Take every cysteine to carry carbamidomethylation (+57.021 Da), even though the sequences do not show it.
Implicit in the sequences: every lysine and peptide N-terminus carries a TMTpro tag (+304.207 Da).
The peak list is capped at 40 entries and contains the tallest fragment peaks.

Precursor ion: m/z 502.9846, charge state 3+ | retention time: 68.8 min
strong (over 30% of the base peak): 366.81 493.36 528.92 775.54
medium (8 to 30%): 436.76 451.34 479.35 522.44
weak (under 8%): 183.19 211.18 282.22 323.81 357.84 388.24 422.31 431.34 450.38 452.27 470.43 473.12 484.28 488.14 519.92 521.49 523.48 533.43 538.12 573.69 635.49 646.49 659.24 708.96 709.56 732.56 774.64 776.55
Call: EVLEPIAK (prob. 99%)
Elemental formula: C57[13C]14H121N11[15N]4O19
Calculated mass: 1505.9314 Da
Error: +0.4 ppm
Matched intensity: 88%
Protein's organism: Streptomyces venezuelae
Fragment annotation: y4-H2O 2+ 357.84; y4 2+ 366.81; b4 2+ 388.24; y5 2+ 431.34; b5 2+ 436.76; y1 451.34; y1 isotope 452.27; b6 2+ 493.36; y2 522.44; y2 isotope 523.48; b7 2+ 528.92; b2 533.43; y3 635.49; b3 646.49; y4 732.56; b4 775.54; b4 isotope 776.55

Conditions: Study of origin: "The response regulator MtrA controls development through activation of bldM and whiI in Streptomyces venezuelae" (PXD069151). This one is from Streptomyces venezuelae. Protein digestion was performed with trypsin. Mass spectrometer: Orbitrap Eclipse. Fragmentation method: CID. The fragment scans are low resolution (about ±0.5 m/z).